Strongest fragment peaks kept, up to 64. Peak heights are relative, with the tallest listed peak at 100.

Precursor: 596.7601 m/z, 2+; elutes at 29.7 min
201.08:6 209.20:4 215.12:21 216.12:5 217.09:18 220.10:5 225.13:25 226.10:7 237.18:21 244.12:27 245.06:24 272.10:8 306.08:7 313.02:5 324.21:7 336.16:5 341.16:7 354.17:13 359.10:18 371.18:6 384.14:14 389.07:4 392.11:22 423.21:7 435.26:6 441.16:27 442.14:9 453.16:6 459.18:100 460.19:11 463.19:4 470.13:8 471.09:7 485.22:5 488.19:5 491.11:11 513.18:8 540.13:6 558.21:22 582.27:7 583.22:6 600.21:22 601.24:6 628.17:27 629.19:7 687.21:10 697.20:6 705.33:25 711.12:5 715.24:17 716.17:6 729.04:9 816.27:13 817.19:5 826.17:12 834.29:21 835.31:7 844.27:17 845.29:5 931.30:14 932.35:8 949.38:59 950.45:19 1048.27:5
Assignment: SGVDEFVHSES (firm)
Molecular formula: C50H73N13O21; Precursor mass error: +1.0 ppm; Intensity explained: 44%; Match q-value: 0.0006; Protein match: 2-amino-4-hydroxy-6-hydroxymethyldihydropteridine pyrophosphokinase (folK, P29252); Protein positions: 157-167; Protein's organism: Bacillus subtilis; Residues the ladder does not order: S1-V3, H8-S11
Assigned peaks: y2-H2O 217.09, b3 244.12, b4-H2O 341.16, b4 359.10, y4-H2O 441.16, y4-H2O isotope 442.14, y4 459.18, y4 isotope 460.19, b5-H2O 470.13, b5 488.19, y5 558.21, y6 705.33, y7 834.29, y7 isotope 835.31, y8 949.38, y8 isotope 950.45

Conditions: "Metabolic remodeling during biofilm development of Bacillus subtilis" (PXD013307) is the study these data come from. Species: Bacillus subtilis subsp. subtilis NCIB 3610 = ATCC 6051 = DSM 10. Time-resolved study of metabolic remodeling during pellicle biofilm development in Bacillus subtilis, combining metabolomics, transcriptomics and proteomics. Biofilm cells were sampled at time points from 8 to 32 hours of growth; these runs are proteomic analyses of late biofilm time points. Cell pellets lysed in 6 M guanidine HCl with heating, methanol precipitation, reduction/alkylation (TCEP/CAA) in urea, overnight trypsin digestion, Strata-X desalting; peptides analysed by nanoLC-MS/MS on Orbitrap instruments. Conditions of this sample: strain: NCIB 3610; material: pellicle biofilm cells; time: 32 h. Protein cleavage by trypsin. Fragmentation mode: HCD. Fragment m/z values are accurate only to about 0.5.